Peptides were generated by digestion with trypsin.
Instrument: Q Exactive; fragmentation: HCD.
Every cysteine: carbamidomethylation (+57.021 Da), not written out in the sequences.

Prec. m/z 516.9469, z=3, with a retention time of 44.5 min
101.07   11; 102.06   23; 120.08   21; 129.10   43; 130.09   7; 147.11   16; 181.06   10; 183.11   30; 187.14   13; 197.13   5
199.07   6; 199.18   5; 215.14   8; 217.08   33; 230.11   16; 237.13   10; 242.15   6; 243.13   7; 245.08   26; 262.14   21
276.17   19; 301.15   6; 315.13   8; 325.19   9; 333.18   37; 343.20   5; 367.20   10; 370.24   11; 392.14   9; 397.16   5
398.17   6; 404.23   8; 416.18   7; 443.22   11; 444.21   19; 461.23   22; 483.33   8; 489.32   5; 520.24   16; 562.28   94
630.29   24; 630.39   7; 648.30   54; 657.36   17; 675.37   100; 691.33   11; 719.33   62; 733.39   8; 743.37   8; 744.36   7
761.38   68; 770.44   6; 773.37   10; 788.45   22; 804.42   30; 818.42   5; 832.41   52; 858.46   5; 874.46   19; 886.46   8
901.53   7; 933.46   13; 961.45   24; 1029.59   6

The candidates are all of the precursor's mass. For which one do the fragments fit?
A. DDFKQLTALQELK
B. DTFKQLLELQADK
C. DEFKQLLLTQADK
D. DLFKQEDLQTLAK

Select C (DEFKQLLLTQADK).

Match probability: 0.99
Interpreted peaks: 101.07 = imm(Q); 102.06 = imm(E); 120.08 = imm(F); 129.10 = y(1)-H2O; 130.09 = y(1)-NH3; 147.11 = y(1); 187.14 = int(LT-CO); 197.13 = int(LT-H2O); 215.14 = int(LT); 217.08 = a(2); 230.11 = int(TQ); 242.15 = int(QL); 245.08 = b(2); 262.14 = y(2); 276.17 = int(FK); 301.15 = int(TQA); 315.13 = int(QAD); 325.19 = int(LTQ-H2O); 333.18 = y(3); 343.20 = int(LTQ); 370.24 = int(KQL); 392.14 = b(3); 404.23 = int(FKQ); 416.18 = int(TQAD); 443.22 = y(4)-H2O; 444.21 = y(4)-NH3; 461.23 = y(4); 483.33 = int(KQLL); 520.24 = b(4); 562.28 = y(5); 630.29 = b(5)-H2O; 648.30 = b(5); 657.36 = y(6)-H2O; 675.37 = y(6); 733.39 = a(6); 743.37 = b(6)-H2O; 744.36 = b(6)-NH3; 761.38 = b(6); 770.44 = y(7)-H2O; 788.45 = y(7); 874.46 = b(7); 901.53 = y(8); 1029.59 = y(9)